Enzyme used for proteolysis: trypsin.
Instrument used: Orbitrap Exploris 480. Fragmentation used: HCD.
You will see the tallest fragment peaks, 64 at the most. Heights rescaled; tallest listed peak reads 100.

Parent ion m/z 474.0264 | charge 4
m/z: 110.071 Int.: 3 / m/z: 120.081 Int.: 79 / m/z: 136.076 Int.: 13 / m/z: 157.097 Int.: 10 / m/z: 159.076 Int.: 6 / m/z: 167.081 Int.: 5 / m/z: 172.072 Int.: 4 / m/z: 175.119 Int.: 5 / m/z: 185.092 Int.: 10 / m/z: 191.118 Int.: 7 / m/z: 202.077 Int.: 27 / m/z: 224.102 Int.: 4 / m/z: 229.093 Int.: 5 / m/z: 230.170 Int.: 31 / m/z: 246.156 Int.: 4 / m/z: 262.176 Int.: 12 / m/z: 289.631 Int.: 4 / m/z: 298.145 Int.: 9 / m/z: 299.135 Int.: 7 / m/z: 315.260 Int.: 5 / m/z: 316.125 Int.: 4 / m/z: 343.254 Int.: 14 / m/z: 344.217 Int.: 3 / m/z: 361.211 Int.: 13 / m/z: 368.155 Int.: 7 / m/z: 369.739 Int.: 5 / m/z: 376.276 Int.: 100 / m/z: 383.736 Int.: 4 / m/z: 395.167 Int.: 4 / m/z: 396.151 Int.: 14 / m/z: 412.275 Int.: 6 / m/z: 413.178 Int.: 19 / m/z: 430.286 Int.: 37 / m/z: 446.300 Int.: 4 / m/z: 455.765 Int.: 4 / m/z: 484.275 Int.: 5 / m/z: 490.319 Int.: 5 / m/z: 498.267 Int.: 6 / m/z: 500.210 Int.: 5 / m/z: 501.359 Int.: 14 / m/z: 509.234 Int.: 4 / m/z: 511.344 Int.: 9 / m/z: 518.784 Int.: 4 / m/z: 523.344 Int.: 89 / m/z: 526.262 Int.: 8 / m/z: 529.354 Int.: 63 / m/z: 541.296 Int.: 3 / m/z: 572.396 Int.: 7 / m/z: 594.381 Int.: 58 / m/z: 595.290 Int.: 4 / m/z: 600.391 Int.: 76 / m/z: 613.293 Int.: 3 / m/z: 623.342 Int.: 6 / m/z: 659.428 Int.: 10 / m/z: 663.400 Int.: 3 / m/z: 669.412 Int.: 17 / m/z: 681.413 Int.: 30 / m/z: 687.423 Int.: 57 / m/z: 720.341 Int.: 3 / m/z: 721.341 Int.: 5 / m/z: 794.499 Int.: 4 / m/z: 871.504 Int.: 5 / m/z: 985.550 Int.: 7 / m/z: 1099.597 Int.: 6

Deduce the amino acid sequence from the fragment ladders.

The precursor m/z of 474.0264 at charge 4+ translates to a neutral mass of 1892.076 Da.

y series, read from the C-terminus, beginning at water plus a proton (19.018):
y1 376.276: +357.258 = K(+229.16)
y2 523.344: +147.068 = F
y3 594.381: +71.037 = A
y4 681.413: +87.032 = S
y5 794.499: +113.086 = L/I
Gap between the last y ion and the whole peptide (MH+): 1098.58 = an unresolved gap

b ladder from the N-terminus, baseline proton = 1.007:
b1 343.254: +342.247 = L/I with the terminal +229.16
b2 430.286: +87.032 = S
b3 529.354: +99.068 = V
b4 600.391: +71.037 = A
b5 687.423: +87.032 = S
b7 871.504: +184.081 = a gap, perhaps P + S
b? 985.550: +114.046 = perhaps N, or G + G
b? 1099.597: +114.047 = N

Putting the steps together: (tmt)-LSVAS[184.081 Da][114.046 Da]NLSAFK(tmt). This is not a full sequence. Mass does not tell L from I, so L stands for either.

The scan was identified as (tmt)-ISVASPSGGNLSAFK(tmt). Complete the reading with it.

184.081 = PS (calculated 184.085)
114.046 = GG (calculated 114.043)
Its calculated mass is 1892.077 Da, and the precursor gives 1892.076.

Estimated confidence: high, 99%
Identified fragments:
- 120.08: imm(F)
- 157.10: internal SP-CO
- 159.08: internal AS
- 167.08: internal SP-H2O
- 172.07: internal GN
- 185.09: internal SP
- 229.09: internal GGN
- 230.17: whole tag
- 262.18: y2++
- 299.14: internal PSGG
- 315.26: a1
- 316.13: internal SGGN
- 343.25: b1
- 376.28: y1
- 412.28: b2-H2O
- 413.18: internal PSGGN
- 430.29: b2
- 501.36: a3
- 511.34: b3-H2O
- 523.34: y2
- 526.26: internal PSGGNL
- 529.35: b3
- 572.40: a4
- 594.38: y3
- 600.39: b4
- 659.43: a5
- 663.40: y4-H2O
- 669.41: b5-H2O
- 681.41: y4
- 687.42: b5
- 794.50: y5
- 871.50: b7
- 985.55: b9
- 1099.60: b10